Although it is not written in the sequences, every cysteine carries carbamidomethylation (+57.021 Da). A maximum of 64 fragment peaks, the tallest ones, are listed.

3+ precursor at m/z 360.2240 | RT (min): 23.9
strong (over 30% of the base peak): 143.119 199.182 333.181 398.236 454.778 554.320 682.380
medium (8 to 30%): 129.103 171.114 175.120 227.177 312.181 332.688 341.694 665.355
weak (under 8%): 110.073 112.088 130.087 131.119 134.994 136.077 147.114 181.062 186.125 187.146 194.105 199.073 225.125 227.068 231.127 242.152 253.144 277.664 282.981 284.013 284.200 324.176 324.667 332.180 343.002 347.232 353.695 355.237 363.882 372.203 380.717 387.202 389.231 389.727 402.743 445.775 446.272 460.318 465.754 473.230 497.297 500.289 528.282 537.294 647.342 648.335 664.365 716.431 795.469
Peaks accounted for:
  143.119 a(2)
  682.380 y(6)
  554.320 y(5)
  199.182 internal II-CO
  398.236 y(7) 2+
  333.181 y(6)-NH3 2+
  454.778 y(8) 2+
  341.694 y(6) 2+
  175.120 y(1)
  171.114 b(2)
  665.355 y(6)-NH3
  227.177 internal II
  312.181 y(2)
  242.152 internal IQ
  795.469 y(7)
  110.073 Imm-H
  497.297 y(4)
  277.664 y(5) 2+
  355.237 internal IIQ
  284.200 b(3)
  389.727 y(7)-NH3 2+
  186.125 internal GK
  537.294 y(5)-NH3
  112.088 Imm-R-NH3
Rank 1: GIIIQGGKHR (confidence 99%)
Modifications: none
Elemental formula: C47H83N17O12
Precursor error: +8.8 ppm
Matched intensity: 78%
Bond coverage: 7 of 9
From protein: Neuropilin-1 (NRP1, O14786)
Stretches of unproven order: G1-I2, G7-K8

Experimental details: Sample origin: Homo sapiens. Protease used: trypsin. MS/MS fragmentation: HCD.